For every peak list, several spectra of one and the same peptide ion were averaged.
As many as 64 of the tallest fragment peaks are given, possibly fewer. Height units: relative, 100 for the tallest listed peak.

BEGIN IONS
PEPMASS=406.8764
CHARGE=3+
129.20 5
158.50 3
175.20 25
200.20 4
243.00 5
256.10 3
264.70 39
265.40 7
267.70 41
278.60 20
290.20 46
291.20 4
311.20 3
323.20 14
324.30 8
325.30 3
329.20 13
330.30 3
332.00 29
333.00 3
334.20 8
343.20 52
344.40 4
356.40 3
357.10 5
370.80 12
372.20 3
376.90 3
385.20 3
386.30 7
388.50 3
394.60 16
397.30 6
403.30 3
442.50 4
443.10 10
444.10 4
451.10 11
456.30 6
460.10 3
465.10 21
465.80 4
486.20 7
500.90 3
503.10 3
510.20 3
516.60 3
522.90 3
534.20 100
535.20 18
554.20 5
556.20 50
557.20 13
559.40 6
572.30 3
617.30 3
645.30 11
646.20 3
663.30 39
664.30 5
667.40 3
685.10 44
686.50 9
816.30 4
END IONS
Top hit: AKGDALEMLDR (almost certain)
Modifications: none | Molecular formula: C50H87N15O18S | Calculated monoisotopic mass: 1217.6074 Da | Matched intensity: 70% | Protein's organism: Escherichia coli | Stretches of unproven order: A1-K2, G3-D4
Peak labels: {"y1": 175.20, "b2": 200.20, "y4²⁺": 267.70, "b6²⁺": 278.60, "y2": 290.20, "y5-H2O²⁺": 323.20, "y5²⁺": 332.00, "b7²⁺": 343.20, "b4": 372.20, "y3-H2O": 385.20, "y3": 403.30, "b5": 443.10, "b5+i": 444.10, "b9²⁺": 465.10, "y9²⁺": 510.20, "y4": 534.20, "y4+i": 535.20, "b6": 556.20, "b6+i": 557.20, "y5-H2O": 645.30, "y5-H2O+i": 646.20, "y5": 663.30, "y5+i": 664.30, "b7": 685.10, "b8": 816.30}

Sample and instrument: The sample was taken from Escherichia coli. Fragmentation was carried out by CID. MS2 resolution: low (0.5 m/z tolerance).